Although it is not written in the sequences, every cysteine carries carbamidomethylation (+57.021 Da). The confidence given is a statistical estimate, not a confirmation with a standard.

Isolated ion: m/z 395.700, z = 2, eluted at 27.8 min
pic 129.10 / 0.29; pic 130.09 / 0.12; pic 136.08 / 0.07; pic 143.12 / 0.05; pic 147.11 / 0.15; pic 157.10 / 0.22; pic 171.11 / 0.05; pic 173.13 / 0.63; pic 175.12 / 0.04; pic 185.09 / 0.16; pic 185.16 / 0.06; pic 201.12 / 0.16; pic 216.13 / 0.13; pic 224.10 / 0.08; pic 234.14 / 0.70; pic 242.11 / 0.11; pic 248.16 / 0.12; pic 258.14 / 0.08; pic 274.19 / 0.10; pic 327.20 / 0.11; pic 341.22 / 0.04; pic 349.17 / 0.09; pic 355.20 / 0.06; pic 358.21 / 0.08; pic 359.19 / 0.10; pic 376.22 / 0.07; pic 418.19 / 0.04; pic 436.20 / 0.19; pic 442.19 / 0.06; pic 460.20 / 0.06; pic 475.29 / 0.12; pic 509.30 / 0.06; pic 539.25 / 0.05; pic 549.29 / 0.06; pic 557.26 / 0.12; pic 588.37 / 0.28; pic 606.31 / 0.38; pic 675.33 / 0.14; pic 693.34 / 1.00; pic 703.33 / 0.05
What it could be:
- PSGLSDSK - 0.99
Modified residues: none
Molecular formula: C32H55N9O14
From protein: Putative protein MSS51 homolog, mitochondrial (MSS51, Q4VC12)
Order taken from the database: none
Labelled peaks: {"129.10": "y1-H2O", "130.09": "y1-NH3", "143.12": "int GL-CO", "147.11": "y1", "157.10": "a2", "171.11": "int GL", "173.13": "int LS-CO", "185.09": "b2", "201.12": "int LS", "216.13": "y2-H2O", "224.10": "b3-H2O", "234.14": "y2", "242.11": "b3", "258.14": "int SGL", "327.20": "a4", "349.17": "y3", "355.20": "b4", "418.19": "y4-H2O", "436.20": "y4", "539.25": "b6-H2O", "549.29": "y5", "557.26": "b6", "606.31": "y6", "675.33": "y7-H2O", "693.34": "y7"}

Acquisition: Organism(s): Homo sapiens. Fragmented by HCD.